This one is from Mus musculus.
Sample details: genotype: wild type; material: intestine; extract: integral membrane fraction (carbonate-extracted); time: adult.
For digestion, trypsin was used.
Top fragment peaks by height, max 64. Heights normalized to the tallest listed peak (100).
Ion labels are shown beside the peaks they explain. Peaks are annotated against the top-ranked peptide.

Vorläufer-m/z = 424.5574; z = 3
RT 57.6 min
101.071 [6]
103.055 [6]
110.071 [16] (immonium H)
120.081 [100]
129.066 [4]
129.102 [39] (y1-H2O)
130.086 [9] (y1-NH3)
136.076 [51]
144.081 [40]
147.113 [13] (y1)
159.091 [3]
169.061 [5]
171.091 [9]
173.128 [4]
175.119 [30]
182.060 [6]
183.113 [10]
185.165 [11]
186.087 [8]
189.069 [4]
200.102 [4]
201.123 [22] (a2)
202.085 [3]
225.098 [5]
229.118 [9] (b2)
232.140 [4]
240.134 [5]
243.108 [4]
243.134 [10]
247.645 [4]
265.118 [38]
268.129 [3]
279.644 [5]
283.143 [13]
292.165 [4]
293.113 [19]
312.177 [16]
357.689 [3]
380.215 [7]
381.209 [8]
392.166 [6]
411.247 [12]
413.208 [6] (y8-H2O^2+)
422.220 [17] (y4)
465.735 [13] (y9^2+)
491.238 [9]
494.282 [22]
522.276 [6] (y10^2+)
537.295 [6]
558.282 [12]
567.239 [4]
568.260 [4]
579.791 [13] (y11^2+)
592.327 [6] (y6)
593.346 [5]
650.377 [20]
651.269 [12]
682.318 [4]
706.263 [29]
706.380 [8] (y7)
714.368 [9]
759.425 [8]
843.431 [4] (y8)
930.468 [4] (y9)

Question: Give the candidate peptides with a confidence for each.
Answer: LDLSHNGLSSTK
Match confidence: near certain
Other candidates: nothing close
Probably co-isolated: FYKENLGQGVM[+15.9949]VHR, charge 4, m/z 424.22; its peaks: 175.119 y1, 312.177 y2, 411.247 y3, 558.282 y4, 682.318 b5, 714.368 y6